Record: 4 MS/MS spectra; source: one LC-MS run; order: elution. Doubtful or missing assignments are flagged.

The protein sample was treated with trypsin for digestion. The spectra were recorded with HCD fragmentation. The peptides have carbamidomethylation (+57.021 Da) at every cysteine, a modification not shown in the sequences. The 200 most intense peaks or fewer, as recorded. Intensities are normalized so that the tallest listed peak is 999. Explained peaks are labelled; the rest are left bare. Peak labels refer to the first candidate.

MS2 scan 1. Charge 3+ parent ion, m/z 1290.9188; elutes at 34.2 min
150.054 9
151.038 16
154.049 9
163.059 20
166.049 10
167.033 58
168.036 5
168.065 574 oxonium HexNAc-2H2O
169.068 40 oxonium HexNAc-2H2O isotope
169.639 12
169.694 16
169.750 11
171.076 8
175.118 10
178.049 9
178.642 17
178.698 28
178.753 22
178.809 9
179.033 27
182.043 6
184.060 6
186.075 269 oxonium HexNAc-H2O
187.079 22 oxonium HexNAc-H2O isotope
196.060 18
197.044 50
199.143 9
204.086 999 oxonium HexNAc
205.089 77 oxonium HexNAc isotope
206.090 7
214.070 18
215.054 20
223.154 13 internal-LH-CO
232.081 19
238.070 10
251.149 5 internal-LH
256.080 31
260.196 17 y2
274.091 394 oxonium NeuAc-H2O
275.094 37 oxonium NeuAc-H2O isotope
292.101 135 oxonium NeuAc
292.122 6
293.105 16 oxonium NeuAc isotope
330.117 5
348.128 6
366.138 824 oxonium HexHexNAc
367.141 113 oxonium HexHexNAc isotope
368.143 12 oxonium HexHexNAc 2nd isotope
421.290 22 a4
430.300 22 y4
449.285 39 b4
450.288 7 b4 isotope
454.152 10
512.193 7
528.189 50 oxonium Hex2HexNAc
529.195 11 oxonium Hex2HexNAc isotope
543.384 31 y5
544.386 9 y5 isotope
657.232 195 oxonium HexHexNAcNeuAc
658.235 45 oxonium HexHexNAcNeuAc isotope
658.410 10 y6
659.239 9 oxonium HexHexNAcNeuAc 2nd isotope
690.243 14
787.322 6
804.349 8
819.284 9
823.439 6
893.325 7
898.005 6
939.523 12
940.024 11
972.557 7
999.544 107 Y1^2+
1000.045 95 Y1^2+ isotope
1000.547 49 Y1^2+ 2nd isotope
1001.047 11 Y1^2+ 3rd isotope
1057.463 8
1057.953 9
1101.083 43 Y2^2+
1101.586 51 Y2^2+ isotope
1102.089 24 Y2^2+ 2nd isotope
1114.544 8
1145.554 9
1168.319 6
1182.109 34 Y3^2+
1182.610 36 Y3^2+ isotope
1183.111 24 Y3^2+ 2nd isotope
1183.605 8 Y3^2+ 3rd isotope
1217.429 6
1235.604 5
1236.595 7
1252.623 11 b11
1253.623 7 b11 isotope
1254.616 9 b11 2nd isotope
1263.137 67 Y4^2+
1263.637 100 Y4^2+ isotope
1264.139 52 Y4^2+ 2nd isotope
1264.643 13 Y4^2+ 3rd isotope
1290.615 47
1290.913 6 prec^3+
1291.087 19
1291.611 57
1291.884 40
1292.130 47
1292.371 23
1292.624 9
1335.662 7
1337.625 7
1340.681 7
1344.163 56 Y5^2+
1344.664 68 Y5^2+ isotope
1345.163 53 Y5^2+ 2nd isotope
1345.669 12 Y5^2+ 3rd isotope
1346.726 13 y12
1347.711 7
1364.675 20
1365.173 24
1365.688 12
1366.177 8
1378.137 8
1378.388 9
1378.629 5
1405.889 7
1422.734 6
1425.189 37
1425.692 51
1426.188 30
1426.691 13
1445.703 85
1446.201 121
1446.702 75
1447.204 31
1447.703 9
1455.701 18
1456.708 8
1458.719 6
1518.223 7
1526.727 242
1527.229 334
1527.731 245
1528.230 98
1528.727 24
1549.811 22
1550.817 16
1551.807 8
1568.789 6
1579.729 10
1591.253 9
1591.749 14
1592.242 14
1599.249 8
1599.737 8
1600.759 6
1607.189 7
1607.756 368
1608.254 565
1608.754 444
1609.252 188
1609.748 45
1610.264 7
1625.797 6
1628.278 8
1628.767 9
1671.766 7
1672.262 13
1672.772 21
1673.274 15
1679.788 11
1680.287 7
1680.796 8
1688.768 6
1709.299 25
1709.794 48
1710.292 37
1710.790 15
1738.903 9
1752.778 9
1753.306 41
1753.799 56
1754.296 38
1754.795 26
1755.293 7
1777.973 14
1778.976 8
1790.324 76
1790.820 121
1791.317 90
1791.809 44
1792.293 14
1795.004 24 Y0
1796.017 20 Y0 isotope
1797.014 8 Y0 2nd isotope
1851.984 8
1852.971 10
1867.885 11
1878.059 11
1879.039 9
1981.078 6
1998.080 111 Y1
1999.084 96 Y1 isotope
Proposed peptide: VVLHPN[Glycan:HexNAc4Hex6NeuAc1]YSQVDIGLIK
Est. probability: 0.90
Elemental formula: C162H264N26O81 | Backbone bonds with an ion: 5 of 15 | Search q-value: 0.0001

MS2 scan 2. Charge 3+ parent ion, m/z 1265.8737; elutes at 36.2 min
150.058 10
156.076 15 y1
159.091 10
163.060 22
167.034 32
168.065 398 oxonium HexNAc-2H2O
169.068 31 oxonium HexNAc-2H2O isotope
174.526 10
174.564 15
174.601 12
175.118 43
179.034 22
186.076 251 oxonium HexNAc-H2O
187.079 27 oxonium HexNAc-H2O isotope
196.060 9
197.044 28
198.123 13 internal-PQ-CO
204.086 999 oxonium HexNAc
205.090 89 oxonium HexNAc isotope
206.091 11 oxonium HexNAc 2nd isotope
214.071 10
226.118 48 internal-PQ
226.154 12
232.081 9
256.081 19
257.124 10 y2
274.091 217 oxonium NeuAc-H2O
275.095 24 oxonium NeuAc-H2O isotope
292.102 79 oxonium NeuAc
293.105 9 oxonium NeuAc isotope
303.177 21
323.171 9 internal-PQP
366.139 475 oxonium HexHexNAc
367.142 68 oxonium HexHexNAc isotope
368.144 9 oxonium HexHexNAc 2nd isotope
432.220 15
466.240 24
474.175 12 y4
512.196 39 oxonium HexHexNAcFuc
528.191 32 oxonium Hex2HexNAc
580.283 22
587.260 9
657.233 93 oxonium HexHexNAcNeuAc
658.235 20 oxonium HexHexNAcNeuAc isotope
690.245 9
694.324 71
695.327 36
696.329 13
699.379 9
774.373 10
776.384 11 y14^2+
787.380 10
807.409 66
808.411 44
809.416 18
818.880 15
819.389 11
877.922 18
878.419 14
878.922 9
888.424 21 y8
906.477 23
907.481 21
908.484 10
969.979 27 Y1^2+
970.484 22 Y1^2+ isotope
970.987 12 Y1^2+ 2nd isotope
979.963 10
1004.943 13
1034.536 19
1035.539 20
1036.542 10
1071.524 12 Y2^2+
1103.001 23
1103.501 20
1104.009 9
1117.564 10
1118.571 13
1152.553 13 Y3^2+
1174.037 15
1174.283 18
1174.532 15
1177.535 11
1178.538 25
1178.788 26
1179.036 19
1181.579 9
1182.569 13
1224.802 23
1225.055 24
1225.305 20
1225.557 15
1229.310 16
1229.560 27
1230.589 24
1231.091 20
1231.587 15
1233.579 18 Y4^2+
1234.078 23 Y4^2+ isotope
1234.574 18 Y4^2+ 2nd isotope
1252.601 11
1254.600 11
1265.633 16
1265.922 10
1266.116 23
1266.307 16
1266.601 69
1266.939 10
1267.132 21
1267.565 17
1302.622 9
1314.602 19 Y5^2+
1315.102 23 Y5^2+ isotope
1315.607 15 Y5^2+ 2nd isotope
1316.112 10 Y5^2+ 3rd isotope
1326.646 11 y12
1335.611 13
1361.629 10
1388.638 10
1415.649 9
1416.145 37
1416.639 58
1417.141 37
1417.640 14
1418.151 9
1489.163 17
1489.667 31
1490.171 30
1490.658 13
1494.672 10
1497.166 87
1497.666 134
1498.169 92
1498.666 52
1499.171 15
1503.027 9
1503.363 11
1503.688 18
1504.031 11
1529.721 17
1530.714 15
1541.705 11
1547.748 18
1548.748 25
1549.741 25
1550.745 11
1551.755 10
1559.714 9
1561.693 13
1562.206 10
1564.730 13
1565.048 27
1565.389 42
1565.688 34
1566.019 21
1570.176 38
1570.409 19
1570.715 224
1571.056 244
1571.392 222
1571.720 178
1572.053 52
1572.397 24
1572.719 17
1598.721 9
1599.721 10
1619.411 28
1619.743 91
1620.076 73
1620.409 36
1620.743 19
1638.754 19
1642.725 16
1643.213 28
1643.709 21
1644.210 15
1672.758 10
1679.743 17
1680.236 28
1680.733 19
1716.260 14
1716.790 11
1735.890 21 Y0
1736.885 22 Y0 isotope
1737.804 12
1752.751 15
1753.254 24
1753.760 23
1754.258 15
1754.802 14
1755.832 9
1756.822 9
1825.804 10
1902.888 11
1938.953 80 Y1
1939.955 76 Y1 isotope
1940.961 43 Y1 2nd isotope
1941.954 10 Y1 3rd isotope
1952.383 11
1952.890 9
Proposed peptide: ALPQPQN[Glycan:HexNAc4Hex5Fuc1NeuAc1]VTSLLGCTH
Est. probability: 0.90
Elemental formula: C153H251N27O81S | Backbone bonds with an ion: 6 of 15 | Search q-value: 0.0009

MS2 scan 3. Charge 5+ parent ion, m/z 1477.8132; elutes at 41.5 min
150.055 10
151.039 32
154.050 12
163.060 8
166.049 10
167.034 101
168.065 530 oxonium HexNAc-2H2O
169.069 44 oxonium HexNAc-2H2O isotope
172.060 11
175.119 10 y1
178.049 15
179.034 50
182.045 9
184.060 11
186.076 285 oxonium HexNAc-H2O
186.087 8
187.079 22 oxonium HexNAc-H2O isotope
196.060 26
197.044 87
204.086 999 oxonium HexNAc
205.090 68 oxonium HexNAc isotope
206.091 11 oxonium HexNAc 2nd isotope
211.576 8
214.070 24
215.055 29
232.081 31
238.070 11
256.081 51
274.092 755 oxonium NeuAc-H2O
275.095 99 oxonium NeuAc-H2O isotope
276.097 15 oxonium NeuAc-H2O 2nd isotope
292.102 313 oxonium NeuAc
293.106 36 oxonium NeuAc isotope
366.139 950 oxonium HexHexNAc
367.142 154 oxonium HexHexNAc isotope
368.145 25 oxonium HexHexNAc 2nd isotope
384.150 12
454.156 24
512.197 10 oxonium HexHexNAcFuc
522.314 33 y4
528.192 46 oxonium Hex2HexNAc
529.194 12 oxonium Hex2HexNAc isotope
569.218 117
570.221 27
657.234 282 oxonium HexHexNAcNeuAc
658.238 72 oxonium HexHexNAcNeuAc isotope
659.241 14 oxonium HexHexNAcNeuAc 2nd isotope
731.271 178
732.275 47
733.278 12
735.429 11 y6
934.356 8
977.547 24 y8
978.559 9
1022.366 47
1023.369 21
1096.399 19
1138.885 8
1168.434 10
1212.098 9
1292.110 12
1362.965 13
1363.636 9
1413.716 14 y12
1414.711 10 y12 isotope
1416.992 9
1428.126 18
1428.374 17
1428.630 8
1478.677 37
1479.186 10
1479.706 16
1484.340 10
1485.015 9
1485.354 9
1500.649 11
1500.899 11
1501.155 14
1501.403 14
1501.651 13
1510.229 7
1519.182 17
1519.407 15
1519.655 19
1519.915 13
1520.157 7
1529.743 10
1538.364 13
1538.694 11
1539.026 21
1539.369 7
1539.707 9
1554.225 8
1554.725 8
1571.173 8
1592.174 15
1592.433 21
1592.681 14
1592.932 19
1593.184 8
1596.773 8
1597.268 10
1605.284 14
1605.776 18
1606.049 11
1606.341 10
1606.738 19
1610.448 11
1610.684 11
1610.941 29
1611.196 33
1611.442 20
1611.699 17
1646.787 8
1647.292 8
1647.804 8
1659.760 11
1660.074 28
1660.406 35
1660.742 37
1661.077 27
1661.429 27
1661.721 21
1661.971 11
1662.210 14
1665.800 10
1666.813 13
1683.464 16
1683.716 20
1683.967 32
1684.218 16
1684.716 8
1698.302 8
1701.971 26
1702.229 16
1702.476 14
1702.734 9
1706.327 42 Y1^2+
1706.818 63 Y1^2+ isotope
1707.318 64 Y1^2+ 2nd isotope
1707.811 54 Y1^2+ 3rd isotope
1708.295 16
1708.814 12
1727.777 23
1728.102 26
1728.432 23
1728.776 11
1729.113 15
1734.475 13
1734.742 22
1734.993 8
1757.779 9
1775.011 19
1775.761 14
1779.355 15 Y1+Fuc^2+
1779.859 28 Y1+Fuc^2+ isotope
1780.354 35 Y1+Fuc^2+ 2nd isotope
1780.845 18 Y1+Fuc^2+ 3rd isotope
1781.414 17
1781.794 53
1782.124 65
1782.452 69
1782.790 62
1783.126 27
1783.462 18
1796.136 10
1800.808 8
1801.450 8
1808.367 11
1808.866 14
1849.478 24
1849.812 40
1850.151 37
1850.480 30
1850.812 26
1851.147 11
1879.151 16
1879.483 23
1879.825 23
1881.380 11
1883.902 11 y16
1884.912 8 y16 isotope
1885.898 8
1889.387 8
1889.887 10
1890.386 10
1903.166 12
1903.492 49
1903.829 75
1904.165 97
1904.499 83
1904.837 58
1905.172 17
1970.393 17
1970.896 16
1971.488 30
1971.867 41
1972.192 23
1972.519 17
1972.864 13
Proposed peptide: INGTQICPNDLVAFHDFSSDLENVPHLR carrying about 4174 Da of N-glycan of unsettled composition, taking the precursor as the M+2 isotope peak
Est. probability: 0.90

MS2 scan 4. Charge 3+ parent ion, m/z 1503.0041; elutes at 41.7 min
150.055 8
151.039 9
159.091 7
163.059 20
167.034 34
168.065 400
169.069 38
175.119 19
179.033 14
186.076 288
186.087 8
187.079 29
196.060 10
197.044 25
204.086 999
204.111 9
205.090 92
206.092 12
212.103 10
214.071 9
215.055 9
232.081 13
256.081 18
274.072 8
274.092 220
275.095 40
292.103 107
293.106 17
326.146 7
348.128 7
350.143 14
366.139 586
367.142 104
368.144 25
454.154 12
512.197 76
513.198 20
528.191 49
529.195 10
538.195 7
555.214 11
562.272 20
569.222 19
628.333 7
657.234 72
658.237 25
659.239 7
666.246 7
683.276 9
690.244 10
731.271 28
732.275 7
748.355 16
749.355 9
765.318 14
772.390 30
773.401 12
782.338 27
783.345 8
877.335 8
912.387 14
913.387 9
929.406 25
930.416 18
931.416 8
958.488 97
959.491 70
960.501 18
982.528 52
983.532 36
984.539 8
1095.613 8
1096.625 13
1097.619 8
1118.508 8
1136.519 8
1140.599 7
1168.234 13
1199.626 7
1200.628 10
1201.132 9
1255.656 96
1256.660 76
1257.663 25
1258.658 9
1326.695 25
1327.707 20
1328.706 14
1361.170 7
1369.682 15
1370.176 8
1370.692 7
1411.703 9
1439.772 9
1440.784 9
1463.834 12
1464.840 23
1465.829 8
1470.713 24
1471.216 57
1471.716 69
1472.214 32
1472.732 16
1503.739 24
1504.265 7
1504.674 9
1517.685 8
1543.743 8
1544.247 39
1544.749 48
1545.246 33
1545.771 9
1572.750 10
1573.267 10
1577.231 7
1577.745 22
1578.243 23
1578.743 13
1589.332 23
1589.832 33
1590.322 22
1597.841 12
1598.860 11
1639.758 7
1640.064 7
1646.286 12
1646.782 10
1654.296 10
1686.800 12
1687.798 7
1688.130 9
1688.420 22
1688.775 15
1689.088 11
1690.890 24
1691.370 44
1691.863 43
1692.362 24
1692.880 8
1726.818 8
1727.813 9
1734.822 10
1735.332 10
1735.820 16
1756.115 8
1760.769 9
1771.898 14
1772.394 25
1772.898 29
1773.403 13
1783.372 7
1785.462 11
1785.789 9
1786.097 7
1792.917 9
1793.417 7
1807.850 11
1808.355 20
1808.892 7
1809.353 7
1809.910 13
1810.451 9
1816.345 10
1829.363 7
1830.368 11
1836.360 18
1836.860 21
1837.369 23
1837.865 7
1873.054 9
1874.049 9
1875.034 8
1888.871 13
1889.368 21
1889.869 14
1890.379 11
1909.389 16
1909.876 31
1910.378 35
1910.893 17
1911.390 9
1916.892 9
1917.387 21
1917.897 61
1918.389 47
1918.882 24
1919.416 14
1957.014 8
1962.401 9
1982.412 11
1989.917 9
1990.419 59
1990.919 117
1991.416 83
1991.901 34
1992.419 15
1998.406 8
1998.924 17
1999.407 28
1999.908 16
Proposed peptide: unidentified